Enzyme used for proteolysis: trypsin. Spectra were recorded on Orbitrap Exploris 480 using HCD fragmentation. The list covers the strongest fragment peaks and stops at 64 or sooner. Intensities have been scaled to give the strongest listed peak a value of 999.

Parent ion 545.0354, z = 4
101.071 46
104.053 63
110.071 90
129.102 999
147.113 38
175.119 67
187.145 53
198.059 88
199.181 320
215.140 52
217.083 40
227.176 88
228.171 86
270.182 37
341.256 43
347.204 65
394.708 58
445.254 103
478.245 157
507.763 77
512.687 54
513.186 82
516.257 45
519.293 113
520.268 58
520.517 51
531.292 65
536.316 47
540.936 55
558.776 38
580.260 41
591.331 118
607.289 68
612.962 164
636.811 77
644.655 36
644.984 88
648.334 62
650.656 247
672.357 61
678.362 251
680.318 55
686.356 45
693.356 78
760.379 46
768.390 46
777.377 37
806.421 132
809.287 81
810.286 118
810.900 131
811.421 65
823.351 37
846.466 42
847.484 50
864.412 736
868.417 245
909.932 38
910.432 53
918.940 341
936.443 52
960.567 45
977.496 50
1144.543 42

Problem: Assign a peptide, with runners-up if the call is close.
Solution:
1. VKITDTSFRDAHQSLMATR (confidence 0.99)

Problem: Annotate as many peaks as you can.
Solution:
y16++	918.940
y6	678.362
y17+++	650.656
y15++	868.417
y16+++	612.962
y4	478.245
y7	806.421
y14++	810.900
y5	591.331
Imm-H	110.071
b2	228.171
y18+++	693.356
y9++	507.763
y1	175.119
y3	347.204
Imm-M	104.053
y7-H2O++	394.708
y18++++	520.268
y14+++	540.936
y16-NH3++	910.432
y18++++ iso1	520.517
y13++	760.379
Imm-Q	101.071
b12++	686.356
b3	341.256
y16-H2O++	909.932
Apparently also in the isolation window: LISEEPQFK [z=2] - y1 147.113, b2 227.176, y4 519.293, y5 648.334, y6 777.377, y7 864.412, y8 977.496